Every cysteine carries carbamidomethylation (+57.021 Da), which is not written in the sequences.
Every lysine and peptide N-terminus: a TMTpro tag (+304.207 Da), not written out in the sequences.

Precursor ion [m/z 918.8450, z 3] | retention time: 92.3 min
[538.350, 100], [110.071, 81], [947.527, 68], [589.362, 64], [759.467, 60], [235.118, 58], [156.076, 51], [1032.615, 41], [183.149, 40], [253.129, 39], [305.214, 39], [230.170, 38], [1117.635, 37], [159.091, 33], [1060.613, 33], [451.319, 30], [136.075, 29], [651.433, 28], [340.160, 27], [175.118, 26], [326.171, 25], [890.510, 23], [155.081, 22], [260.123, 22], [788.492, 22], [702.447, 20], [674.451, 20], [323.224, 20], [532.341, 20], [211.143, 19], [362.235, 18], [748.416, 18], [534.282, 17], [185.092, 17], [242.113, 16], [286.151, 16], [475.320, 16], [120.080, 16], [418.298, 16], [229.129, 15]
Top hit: GLGGIGMGLGPGGQPIDANHLSK (0.99)
Modifications: only the fixed ones; Molecular formula: C108[13C]14H202N30[15N]4O35S; Monoisotopic mass: 2753.5144 Da; Precursor error: -0.4 ppm; Matched intensity: 66%; Bonds covered: 14 of 22; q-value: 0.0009; From protein: Heterogeneous nuclear ribonucleoprotein M (Hnrnpm, Q9D0E1); Protein positions: 299-321; Neutral mass: 2753.513 Da; Stretches of unproven order: P11-N19
Labelled peaks: [(538.350, "y2+"), (110.071, "immonium H"), (947.527, "b8+"), (589.362, "b4+"), (759.467, "b6+"), (1032.615, "a9+"), (183.149, "internal PI-CO"), (305.214, "tag ion"), (1117.635, "b10+"), (1060.613, "b9+"), (451.319, "y1+"), (651.433, "y3+"), (340.160, "internal PGGQ"), (326.171, "internal PID"), (890.510, "b7+"), (155.081, "internal GP"), (788.492, "y4+"), (702.447, "b5+"), (674.451, "a5+"), (532.341, "b3+"), (211.143, "internal PI"), (362.235, "b1+"), (475.320, "b2+")]

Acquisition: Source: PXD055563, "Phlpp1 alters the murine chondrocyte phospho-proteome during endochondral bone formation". The specimen is from Mus musculus. The digestion used trypsin. Data were collected on Orbitrap Fusion Lumos.